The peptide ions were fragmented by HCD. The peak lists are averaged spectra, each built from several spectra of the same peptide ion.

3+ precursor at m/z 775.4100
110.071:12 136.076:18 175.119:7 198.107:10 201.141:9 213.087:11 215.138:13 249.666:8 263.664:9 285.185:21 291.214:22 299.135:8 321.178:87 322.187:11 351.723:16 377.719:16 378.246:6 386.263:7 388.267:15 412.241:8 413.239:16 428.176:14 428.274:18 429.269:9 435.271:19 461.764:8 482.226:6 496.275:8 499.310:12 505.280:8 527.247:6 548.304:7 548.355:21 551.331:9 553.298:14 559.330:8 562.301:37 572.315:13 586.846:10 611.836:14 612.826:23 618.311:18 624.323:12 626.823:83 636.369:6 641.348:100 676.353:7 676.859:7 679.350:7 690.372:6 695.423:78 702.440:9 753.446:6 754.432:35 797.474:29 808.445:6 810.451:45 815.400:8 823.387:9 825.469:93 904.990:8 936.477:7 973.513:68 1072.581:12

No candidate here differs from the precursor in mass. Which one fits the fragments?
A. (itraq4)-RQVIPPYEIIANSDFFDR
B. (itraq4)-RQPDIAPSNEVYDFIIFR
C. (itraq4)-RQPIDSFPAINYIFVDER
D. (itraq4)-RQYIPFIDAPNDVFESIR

Chosen: B ((itraq4)-RQPDIAPSNEVYDFIIFR). b and y ions with a match: 3 for A, 23 for B, 6 for C and 3 for D.

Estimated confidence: very high
Fragment annotation:
m/z 136.076: imm(Y)
m/z 175.119: y1
m/z 213.087: int. PD
m/z 215.138: b2^2+
m/z 263.664: b3^2+
m/z 299.135: int. PSN
m/z 321.178: b4^2+
m/z 322.187: y2
m/z 377.719: b5^2+
m/z 412.241: b2-NH3
m/z 413.239: b6^2+
m/z 428.176: int. PSNE
m/z 429.269: b2
m/z 435.271: y3
m/z 461.764: b7^2+
m/z 496.275: b8-H2O^2+
m/z 505.280: b8^2+
m/z 527.247: int. PSNEV
m/z 548.355: y4
m/z 553.298: b9-H2O^2+
m/z 562.301: b9^2+
m/z 618.311: b10-NH3^2+
m/z 624.323: b4-NH3
m/z 626.823: b10^2+
m/z 641.348: b4
m/z 676.353: b11^2+
m/z 676.859: b11^2+ iso1
m/z 695.423: y5
m/z 754.432: b5
m/z 797.474: a6
m/z 808.445: b6-NH3
m/z 810.451: y6
m/z 815.400: b13^2+
m/z 825.469: b6
m/z 936.477: b15-H2O^2+
m/z 973.513: y7
m/z 1072.581: y8